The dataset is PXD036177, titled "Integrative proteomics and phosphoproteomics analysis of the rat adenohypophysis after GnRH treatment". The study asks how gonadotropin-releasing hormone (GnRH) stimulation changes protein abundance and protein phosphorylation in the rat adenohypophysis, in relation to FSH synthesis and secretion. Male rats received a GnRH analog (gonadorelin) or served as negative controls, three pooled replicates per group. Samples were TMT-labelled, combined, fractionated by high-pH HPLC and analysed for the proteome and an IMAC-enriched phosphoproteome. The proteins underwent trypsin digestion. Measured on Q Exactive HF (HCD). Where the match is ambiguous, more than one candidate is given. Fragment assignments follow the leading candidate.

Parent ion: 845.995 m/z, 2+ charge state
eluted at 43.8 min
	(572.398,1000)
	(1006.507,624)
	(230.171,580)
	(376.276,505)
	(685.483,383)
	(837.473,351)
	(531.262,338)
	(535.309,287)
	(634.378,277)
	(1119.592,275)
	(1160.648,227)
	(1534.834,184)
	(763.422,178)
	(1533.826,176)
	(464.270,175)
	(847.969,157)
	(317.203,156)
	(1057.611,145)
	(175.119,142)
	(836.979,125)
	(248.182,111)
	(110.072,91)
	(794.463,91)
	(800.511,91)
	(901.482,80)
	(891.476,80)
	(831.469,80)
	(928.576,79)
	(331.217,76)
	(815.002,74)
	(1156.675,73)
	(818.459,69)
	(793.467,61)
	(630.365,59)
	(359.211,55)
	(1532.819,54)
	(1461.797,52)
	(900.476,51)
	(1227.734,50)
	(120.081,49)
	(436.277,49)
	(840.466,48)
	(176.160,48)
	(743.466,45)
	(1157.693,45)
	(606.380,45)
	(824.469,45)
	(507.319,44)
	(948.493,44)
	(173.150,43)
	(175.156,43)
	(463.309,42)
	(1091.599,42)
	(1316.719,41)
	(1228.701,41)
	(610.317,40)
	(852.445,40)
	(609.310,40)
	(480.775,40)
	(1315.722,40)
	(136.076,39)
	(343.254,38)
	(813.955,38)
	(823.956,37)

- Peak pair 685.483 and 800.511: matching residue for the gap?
  For a gap of 115.028, the match is aspartate (D), with residue mass 115.027.

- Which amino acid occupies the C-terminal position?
  Lysine (K)

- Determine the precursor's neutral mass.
  1689.975 Da, obtained as 2 × (m/z − 1.00728).

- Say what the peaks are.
  376.276 = y1 +K(tmt), 572.398 = y3 +PV, 685.483 = y4 +I, 800.511 = y5 +D, 928.576 = y6 +Q, 1057.611 = y7 +E, 1156.675 = y8 +V, 317.203 = b1 +(tmt)-S, 464.270 = b2 +F, 535.309 = b3 +A, 634.378 = b4 +V, 763.422 = b5 +E, 891.476 = b6 +Q, 1006.507 = b7 +D, 1119.592 = b8 +I, 1315.722 = b10 +PV, 436.277 = a2, 507.319 = a3, 606.380 = a4, 1091.599 = a8, 120.081 = Imm-F, 230.171 = whole tag, 1316.719 = b10 isotope

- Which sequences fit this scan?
  (tmt)-SFAVEQDIPVK(tmt) - secure, 99%

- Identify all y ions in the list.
  y1, y3, y4, y5, y6, y7 and y8.

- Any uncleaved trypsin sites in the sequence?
  None were missed.

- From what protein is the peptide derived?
  Alpha-1-macroglobulin (A1m, Q63041), residues 1454 to 1464; it is shared, with other genes numbering 1.